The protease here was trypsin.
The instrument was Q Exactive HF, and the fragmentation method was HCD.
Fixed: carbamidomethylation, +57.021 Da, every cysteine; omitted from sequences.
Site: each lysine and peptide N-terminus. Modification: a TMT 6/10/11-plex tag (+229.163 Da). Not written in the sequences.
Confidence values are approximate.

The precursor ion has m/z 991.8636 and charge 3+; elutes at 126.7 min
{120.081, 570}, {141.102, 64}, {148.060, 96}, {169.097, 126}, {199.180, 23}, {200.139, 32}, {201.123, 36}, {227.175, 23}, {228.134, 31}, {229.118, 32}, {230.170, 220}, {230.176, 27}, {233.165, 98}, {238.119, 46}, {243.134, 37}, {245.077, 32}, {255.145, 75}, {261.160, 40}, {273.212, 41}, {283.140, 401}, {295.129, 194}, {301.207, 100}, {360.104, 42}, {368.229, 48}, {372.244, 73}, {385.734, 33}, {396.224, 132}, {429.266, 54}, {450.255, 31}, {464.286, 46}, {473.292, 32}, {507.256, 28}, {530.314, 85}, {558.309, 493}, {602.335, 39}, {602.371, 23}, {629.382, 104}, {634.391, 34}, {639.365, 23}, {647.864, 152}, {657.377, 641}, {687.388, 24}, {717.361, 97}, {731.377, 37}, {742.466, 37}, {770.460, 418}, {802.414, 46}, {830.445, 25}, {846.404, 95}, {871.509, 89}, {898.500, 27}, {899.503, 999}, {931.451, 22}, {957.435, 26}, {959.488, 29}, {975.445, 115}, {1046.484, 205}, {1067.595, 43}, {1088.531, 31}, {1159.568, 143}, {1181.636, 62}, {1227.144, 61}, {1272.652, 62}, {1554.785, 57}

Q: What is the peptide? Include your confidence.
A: AAGEVLEPANLLAEEKDEDLLFE
Posterior probability: 0.99

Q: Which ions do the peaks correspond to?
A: 148.06 is y1 | 295.13 is y2 | 301.21 is b1 | 372.24 is b2 | 429.27 is b3 | 558.31 is b4 | 657.38 is b5 | 770.46 is b6 | 899.50 is b7 | 1067.60 is b9 | 1181.64 is b10 | 1227.14 is b19^2 | 639.37 is b5-18 | 273.21 is a1 | 530.31 is a4 | 629.38 is a5 | 742.47 is a6 | 871.51 is a7 | 141.10 is int PA-28 | 169.10 is int PA | 199.18 is int LL-28 | 200.14 is int NL-28 | 201.12 is int EV-28 | 227.18 is int LL | 228.13 is int NL | 229.12 is int EV | 233.17 is int LF-28 | 243.13 is int LE | 245.08 is int DE | 261.16 is int LF | 283.14 is int PAN | 360.10 is int DED | 396.22 is int PANL | 473.29 is int KD | 602.34 is int EKD | 687.39 is int AEEK | 717.36 is int KDED | 731.38 is int EEKD | 120.08 is imm F | 230.17 is whole tag

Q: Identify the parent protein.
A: V-type proton ATPase subunit D (ATP6V1D, Q9Y5K8), residues 225 to 247.